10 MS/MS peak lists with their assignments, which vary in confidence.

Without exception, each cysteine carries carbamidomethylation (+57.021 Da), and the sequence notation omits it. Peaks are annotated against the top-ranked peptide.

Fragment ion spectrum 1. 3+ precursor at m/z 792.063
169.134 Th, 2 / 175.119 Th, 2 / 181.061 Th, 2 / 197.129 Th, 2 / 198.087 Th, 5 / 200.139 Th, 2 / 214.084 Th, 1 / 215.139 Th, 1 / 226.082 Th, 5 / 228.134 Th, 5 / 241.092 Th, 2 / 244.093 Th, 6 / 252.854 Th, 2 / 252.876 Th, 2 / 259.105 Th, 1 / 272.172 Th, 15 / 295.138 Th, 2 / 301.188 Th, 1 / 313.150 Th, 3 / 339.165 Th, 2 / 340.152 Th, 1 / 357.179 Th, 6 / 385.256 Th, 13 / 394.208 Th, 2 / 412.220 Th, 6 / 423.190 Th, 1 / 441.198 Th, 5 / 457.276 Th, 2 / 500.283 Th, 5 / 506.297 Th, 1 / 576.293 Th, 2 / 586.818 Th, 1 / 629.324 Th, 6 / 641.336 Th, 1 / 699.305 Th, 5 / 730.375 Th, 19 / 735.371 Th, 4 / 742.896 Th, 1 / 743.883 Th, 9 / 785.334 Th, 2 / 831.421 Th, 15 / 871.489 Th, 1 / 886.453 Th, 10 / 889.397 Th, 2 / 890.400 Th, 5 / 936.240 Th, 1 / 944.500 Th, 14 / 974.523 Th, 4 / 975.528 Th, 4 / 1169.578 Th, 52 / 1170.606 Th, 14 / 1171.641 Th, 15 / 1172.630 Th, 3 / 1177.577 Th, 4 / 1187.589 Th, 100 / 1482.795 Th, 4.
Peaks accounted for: 228.13 = b2, 357.18 = b3, 1187.59 = b10, 339.17 = b3-H2O, 340.15 = b3-NH3, 1169.58 = b10-H2O, 200.14 = a2, 226.08 = int. NE-H2O, 244.09 = int. NE
Candidate: INEM[+15.9949]DVLSLRDDNNNLRQAK - tentative, 55%

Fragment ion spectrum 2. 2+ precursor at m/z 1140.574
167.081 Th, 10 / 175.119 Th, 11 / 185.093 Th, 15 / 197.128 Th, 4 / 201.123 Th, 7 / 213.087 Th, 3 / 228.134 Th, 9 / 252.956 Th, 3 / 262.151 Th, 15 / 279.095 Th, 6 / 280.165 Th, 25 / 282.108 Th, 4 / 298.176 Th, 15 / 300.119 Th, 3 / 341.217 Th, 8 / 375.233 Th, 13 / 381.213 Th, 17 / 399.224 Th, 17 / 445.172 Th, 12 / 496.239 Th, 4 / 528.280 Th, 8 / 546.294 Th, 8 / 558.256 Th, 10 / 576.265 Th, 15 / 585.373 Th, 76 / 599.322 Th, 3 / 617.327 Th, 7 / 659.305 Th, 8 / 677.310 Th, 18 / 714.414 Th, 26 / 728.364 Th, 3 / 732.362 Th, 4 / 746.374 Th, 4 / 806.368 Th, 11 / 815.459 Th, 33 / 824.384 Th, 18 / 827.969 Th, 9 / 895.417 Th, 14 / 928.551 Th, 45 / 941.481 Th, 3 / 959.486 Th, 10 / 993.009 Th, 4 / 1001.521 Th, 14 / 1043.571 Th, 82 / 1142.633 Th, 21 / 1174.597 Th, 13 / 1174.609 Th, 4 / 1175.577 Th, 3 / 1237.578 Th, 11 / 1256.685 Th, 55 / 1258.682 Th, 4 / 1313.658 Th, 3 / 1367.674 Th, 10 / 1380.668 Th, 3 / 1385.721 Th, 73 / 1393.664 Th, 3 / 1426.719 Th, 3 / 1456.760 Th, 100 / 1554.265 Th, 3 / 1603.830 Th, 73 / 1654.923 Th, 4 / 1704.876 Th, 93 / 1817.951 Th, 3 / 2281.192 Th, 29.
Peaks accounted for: 175.12 = y1, 262.15 = y2, 375.23 = y3, 585.37 = y5, 714.41 = y6, 815.46 = y7, 928.55 = y8, 1043.57 = y9, 1142.63 = y10, 1256.69 = y11, 1385.72 = y12, 1456.76 = y13, 1603.83 = y14, 1704.88 = y15, 1817.95 = y16, 1001.52 = y18++, 279.10 = b2, 576.27 = b5, 677.31 = b6, 824.38 = b7, 895.42 = b8, 1237.58 = b11, 993.01 = y18-NH3++, 445.17 = b4-H2O, 558.26 = b5-H2O, 659.31 = b6-H2O, 806.37 = b7-H2O, 167.08 = int. PS-H2O, 185.09 = int. PS, 201.12 = int. SL, 213.09 = int. DP, 280.17 = int. PSL-H2O, 282.11 = int. DPS-H2O, 298.18 = int. PSL, 300.12 = int. DPS, 399.22 = int. PSLT, 546.29 = int. PSLTF, 617.33 = int. PSLTFA
Candidate: YDPSLTFAENVDLTEPILSR - confident, 99%
Calculated monoisotopic mass: 2279.1321 Da
Explained intensity: 85%

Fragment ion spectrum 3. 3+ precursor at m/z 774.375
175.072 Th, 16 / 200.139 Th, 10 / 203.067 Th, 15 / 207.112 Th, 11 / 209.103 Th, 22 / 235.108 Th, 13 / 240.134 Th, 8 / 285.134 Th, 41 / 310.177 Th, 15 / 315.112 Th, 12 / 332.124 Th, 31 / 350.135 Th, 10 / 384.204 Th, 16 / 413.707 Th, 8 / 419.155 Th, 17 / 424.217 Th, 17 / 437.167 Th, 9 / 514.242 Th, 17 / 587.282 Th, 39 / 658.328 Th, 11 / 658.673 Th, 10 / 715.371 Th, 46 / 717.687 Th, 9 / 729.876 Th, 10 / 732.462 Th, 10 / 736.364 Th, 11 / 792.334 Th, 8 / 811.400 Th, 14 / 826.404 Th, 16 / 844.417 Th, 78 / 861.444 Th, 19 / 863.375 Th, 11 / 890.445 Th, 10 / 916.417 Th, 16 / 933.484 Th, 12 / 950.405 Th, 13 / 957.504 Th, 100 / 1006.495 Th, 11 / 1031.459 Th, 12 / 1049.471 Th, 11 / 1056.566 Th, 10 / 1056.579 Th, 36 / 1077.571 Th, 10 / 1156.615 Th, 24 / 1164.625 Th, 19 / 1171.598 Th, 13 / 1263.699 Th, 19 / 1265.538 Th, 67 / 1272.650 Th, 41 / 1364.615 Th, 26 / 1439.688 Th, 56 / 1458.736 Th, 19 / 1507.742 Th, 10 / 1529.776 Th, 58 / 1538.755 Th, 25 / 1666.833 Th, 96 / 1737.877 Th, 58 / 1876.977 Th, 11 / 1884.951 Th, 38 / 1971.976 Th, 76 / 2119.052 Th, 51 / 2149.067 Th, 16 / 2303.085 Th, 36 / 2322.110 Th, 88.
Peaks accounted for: 310.18 = y2, 424.22 = y3, 587.28 = y4, 715.37 = y5, 844.42 = y6, 957.50 = y7, 1056.57 = y8, 1171.60 = y9, 1272.65 = y10, 1458.74 = y12, 729.88 = y12++, 1529.78 = y13, 1666.83 = y14, 1737.88 = y15, 1884.95 = y16, 1971.98 = y17, 2119.05 = y18, 203.07 = b2, 350.14 = b3, 437.17 = b4, 792.33 = b7, 863.38 = b8, 950.41 = b9, 1049.47 = b10, 1265.54 = b12, 1364.62 = b13, 826.40 = y6-H2O, 413.71 = y6-H2O++, 332.12 = b3-H2O, 419.16 = b4-H2O, 1031.46 = b10-H2O, 175.07 = a2, 207.11 = int. SF-CO, 209.10 = int. AH, 235.11 = int. SF
Candidate: DSFSFAHASVTDVLEKYNYK - confident, 99%
Calculated monoisotopic mass: 2320.1012 Da
Explained intensity: 65%

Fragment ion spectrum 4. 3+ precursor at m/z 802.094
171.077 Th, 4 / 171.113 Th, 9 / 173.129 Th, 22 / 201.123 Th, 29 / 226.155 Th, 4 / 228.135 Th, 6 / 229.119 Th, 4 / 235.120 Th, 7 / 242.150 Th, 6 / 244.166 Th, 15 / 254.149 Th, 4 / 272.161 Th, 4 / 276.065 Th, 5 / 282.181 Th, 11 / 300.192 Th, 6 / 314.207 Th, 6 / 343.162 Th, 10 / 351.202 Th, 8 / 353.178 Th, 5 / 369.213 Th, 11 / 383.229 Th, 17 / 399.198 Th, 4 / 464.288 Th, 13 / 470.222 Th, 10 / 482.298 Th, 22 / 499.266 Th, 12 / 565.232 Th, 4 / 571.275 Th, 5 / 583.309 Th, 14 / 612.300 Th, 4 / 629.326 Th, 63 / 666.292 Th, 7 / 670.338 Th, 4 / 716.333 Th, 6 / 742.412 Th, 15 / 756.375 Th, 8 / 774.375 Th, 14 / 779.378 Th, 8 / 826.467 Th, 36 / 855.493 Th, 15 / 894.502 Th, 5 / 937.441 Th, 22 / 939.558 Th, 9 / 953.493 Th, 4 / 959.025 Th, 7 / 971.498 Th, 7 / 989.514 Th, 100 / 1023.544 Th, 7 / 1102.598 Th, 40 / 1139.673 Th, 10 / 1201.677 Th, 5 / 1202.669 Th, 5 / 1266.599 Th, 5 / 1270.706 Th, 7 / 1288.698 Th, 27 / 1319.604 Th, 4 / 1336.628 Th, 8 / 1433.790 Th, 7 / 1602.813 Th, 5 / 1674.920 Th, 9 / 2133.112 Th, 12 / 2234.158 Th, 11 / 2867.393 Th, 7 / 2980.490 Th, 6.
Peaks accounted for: 244.17 = y2, 826.47 = y7, 939.56 = y8, 1139.67 = y10, 1270.71 = y11, 1433.79 = y12, 1674.92 = y14, 894.50 = y15++, 959.03 = y16++, 1023.54 = y17++, 2133.11 = y18, 2234.16 = y19, 171.11 = b2, 272.16 = b3, 971.50 = b9, 226.16 = y2-H2O, 254.15 = b3-H2O, 470.22 = b5-H2O, 953.49 = b9-H2O, 314.21 = int. SLL, 583.31 = int. PEDKI
Candidate: GLTSEEIQIYMSLLPEDKIPK - confident, 99%
Calculated monoisotopic mass: 2403.2607 Da
Explained intensity: 25%

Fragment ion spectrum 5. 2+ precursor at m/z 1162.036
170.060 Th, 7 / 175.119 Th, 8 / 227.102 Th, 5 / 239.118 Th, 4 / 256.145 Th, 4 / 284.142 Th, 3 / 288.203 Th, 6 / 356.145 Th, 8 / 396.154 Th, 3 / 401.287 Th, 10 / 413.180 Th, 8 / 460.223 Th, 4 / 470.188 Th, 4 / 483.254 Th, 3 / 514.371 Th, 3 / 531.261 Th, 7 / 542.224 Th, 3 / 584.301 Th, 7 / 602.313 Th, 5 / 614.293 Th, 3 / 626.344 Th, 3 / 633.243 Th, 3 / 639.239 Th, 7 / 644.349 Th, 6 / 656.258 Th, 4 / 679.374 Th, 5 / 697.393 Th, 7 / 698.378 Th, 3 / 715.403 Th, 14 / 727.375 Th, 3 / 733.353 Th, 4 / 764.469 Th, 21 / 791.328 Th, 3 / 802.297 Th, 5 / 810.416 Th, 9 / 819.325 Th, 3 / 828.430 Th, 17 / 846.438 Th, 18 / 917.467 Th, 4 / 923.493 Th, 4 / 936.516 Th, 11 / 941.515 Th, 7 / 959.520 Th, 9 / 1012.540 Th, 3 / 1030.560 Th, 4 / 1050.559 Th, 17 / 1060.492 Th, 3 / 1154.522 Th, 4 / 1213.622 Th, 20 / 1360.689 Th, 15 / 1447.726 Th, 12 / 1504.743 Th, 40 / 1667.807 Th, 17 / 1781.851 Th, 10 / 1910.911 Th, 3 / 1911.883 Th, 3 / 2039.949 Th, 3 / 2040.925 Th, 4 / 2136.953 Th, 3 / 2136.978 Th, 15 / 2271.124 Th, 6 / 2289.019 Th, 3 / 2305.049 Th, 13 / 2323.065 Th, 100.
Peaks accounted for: 175.12 = y1, 288.20 = y2, 401.29 = y3, 514.37 = y4, 764.47 = y6, 936.52 = y8, 1050.56 = y9, 1213.62 = y10, 1360.69 = y11, 1447.73 = y12, 1504.74 = y13, 1667.81 = y14, 1781.85 = y15, 2039.95 = y17, 2136.98 = y18, 284.14 = b2, 413.18 = b3, 542.22 = b4, 819.33 = b6, 1060.49 = y18-NH3++, 639.24 = b5-NH3, 802.30 = b6-NH3, 256.15 = a2, 2323.07 = p, 227.10 = int. PE, 356.15 = int. PEE, 470.19 = int. PEEN
Candidate: WPEENYGSFYNGDSYIILR - confident, 99%
Calculated monoisotopic mass: 2322.0593 Da
Explained intensity: 63%

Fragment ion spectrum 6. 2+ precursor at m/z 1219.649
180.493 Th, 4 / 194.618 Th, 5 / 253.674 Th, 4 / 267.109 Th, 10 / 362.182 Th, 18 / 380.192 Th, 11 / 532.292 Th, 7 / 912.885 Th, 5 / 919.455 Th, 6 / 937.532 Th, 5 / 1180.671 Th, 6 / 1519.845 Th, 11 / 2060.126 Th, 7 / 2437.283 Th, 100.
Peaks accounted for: 1180.67 = y9, 1519.85 = y12, 267.11 = b2, 380.19 = b3, 362.18 = b3-H2O
Candidate: HELPAGQWPELLLFLQEYVR - tentative, 60%

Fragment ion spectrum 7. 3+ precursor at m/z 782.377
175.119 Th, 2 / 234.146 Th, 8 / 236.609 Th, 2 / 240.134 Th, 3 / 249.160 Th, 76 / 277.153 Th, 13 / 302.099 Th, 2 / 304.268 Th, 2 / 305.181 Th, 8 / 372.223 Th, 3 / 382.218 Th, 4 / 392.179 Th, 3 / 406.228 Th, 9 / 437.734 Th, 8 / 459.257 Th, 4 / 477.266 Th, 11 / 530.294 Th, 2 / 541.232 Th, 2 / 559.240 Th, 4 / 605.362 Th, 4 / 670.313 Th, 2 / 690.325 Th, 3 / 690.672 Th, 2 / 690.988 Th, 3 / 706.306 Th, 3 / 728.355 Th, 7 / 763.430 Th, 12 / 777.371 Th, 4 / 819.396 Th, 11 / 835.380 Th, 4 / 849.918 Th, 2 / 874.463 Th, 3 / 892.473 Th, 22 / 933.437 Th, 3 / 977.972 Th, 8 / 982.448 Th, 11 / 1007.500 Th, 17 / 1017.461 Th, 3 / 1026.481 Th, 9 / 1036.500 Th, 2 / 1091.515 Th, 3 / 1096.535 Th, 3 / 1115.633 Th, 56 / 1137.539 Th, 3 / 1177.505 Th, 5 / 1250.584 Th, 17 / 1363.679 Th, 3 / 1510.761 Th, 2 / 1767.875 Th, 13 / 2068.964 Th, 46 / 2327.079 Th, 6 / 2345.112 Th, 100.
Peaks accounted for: 234.15 = y2, 305.18 = y3, 406.23 = y4, 477.27 = y5, 605.36 = y6, 763.43 = y8, 382.22 = y8++, 892.47 = y9, 1007.50 = y10, 1250.58 = y12, 1363.68 = y13, 1767.88 = y16, 2068.96 = y19, 690.33 = y19+++, 1091.52 = y20++, 277.15 = b2, 392.18 = b3, 835.38 = b7, 982.45 = b8, 459.26 = y5-H2O, 874.46 = y9-H2O, 437.73 = y9-H2O++, 1026.48 = y19-NH3++, 249.16 = a2, 2345.11 = p, 302.10 = int. DGE, 372.22 = int. KATA
Candidate: YIDGEKEFLNEDEGTKATASK - confident, 99%
Calculated monoisotopic mass: 2344.1071 Da
Explained intensity: 74%

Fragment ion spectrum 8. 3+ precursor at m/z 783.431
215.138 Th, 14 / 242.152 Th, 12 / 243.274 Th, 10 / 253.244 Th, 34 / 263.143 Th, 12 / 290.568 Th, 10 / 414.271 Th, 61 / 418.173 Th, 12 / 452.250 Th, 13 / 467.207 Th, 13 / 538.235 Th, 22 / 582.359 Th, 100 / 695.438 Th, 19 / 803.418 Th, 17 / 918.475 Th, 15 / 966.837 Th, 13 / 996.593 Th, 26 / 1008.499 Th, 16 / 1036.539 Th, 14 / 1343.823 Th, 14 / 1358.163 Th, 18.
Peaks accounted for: 414.27 = y4, 582.36 = y6, 695.44 = y7, 996.59 = y10, 538.24 = b5, 215.14 = int. TI
Candidate: MSGYVPFGTITVVGMLLPAPGLK - tentative, 60%

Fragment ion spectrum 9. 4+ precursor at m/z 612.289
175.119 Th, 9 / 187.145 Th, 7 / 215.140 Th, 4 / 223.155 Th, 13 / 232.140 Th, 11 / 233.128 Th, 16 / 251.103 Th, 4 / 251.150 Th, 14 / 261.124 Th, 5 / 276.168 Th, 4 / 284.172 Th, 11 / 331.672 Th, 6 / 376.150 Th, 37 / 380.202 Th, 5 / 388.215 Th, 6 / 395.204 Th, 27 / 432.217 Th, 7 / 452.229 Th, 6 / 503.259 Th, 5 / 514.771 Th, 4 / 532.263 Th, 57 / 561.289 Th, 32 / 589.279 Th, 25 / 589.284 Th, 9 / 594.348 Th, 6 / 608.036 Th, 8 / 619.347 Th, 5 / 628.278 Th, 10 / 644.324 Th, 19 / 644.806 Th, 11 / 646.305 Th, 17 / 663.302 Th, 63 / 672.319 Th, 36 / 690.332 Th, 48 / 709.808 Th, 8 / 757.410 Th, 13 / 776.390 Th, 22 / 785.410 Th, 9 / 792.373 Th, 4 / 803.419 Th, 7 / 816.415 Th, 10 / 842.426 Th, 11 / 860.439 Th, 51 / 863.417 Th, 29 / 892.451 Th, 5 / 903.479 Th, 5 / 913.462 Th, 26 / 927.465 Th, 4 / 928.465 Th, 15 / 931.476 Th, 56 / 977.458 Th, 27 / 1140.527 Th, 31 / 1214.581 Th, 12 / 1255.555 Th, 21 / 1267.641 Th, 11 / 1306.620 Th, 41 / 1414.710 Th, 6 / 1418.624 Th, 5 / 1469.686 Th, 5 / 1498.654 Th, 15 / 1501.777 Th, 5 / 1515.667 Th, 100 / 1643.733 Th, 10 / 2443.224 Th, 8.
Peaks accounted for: 175.12 = y1, 232.14 = y2, 395.20 = y3, 532.26 = y4, 663.30 = y5, 776.39 = y6, 863.42 = y7, 432.22 = y7++, 977.46 = y8, 1140.53 = y9, 1255.56 = y10, 628.28 = y10++, 1418.62 = y11, 709.81 = y11++, 1515.67 = y12, 1643.73 = y14, 251.15 = b2, 452.23 = b4, 589.28 = b5, 690.33 = b6, 803.42 = b7, 860.44 = b8, 931.48 = b9, 514.77 = b10++, 1306.62 = b12, 1469.69 = b13, 792.37 = b14++, 1498.65 = y12-NH3, 672.32 = b6-H2O, 785.41 = b7-H2O, 842.43 = b8-H2O, 913.46 = b9-H2O, 644.81 = b12-H2O++, 223.16 = a2, 561.29 = a5, 903.48 = a9, 608.04 = p-NH3++++, 187.15 = int. TL-CO, 215.14 = int. TL, 233.13 = int. PY-CO, 261.12 = int. PY, 376.15 = int. PYD
Candidate: HLNSHTLGAPYDYNSLMHYGR - confident, 99%
Calculated monoisotopic mass: 2445.1284 Da
Explained intensity: 82%

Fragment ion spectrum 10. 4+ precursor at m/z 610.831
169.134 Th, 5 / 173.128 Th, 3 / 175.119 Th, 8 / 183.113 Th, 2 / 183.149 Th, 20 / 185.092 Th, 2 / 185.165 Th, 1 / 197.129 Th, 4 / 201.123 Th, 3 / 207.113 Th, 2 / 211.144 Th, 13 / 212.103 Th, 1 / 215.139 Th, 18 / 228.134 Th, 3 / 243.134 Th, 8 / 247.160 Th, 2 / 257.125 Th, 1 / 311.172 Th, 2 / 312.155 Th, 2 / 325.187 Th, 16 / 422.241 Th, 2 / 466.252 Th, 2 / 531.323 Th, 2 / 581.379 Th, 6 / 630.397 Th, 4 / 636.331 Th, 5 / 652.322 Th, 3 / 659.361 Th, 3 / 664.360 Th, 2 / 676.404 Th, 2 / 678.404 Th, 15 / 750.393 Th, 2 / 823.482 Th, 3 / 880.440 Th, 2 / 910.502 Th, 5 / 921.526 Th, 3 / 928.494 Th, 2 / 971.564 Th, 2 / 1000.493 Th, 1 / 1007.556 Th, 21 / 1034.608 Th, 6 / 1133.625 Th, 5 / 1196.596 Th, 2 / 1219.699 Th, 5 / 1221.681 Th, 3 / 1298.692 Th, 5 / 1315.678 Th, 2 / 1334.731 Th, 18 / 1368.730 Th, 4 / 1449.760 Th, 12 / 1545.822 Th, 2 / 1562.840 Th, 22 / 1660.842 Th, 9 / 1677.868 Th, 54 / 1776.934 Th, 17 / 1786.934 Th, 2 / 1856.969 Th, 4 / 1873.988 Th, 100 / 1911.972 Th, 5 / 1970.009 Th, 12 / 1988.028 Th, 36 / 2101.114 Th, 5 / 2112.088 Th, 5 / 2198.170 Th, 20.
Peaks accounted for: 175.12 = y1, 678.40 = y5, 921.53 = y7, 1034.61 = y8, 1334.73 = y10, 1449.76 = y11, 1562.84 = y12, 1677.87 = y13, 1776.93 = y14, 1873.99 = y15, 1988.03 = y16, 2101.11 = y17, 2198.17 = y18, 243.13 = b2, 664.36 = b6, 659.36 = y10-NH3++, 1545.82 = y12-NH3, 1660.84 = y13-NH3, 1856.97 = y15-NH3, 928.49 = y15-H2O++, 1970.01 = y16-H2O, 215.14 = a2, 169.13 = int. PV-CO, 183.15 = int. PL-CO, 197.13 = int. PV, 211.14 = int. PL, 212.10 = int. NP, 228.13 = int. LN, 311.17 = int. NPV, 312.16 = int. PVD, 325.19 = int. PLN, 422.24 = int. PLNP, 636.33 = int. PLNPVD
Candidate: LEPLNPVDLDNWIKDYALRR - confident, 99%
Calculated monoisotopic mass: 2439.2910 Da
Explained intensity: 81%

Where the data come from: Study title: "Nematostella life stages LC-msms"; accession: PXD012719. The sample was taken from Nematostella vectensis. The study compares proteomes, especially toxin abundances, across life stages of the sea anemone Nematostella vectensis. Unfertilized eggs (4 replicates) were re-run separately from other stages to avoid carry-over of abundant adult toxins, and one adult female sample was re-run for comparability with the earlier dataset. For digestion, trypsin was used. Instrument: Q Exactive. These are deconvoluted peaks, so an ion of higher charge, the precursor included, can appear at its 1+ m/z.